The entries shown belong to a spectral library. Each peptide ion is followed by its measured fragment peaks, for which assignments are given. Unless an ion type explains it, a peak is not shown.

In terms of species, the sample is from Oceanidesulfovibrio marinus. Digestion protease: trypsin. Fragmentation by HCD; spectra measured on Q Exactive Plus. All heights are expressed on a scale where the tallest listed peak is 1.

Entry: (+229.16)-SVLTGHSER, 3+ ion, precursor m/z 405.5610
    [110.071]=0.92 immonium H
    [158.092]=0.05 y_1-NH3
    [167.092]=0.06 internal-GH-CO
    [175.118]=0.41 y_1
    [195.087]=0.09 internal-GH
    [230.170]=0.15 whole tag
    [255.624]=0.11 y_4-H2O++
    [264.629]=0.43 y_4++
    [293.140]=0.17 y_5++
    [304.160]=0.08 y_2
    [317.201]=0.18 b_1
    [343.663]=0.09 y_6++
    [388.274]=0.14 a_2
    [391.192]=0.63 y_3
    [399.557]=0.15 parent-H2O+++
    [416.269]=1.00 b_2
    [528.251]=0.19 y_4
    [529.353]=0.41 b_3
    [585.272]=0.42 y_5
    [630.400]=0.10 b_4
    [669.412]=0.07 b_5-H2O
    [686.320]=0.25 y_6
    [687.422]=0.24 b_5
Reliability: 0.99

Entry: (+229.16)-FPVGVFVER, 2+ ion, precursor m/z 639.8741
    [112.087]=0.05 immonium R-NH3
    [120.081]=0.33 immonium F
    [158.092]=0.06 y_1-NH3
    [175.119]=0.74 y_1
    [229.118]=0.04 internal-VE
    [230.170]=0.97 whole tag
    [287.135]=0.09 y_2-NH3
    [304.162]=0.05 y_2
    [349.243]=0.47 a_1
    [377.238]=1.00 b_1
    [500.286]=0.05 internal-PVGVF
    [573.359]=0.06 b_3
    [630.381]=0.11 b_4
    [630.871]=0.05 parent-H2O++
    [706.387]=0.07 y_6
    [729.451]=0.20 b_5
    [805.459]=0.05 y_7
    [876.518]=0.16 b_6
    [902.509]=0.97 y_8
    [975.590]=0.06 b_7
    [1104.627]=0.11 b_8
Reliability: 0.99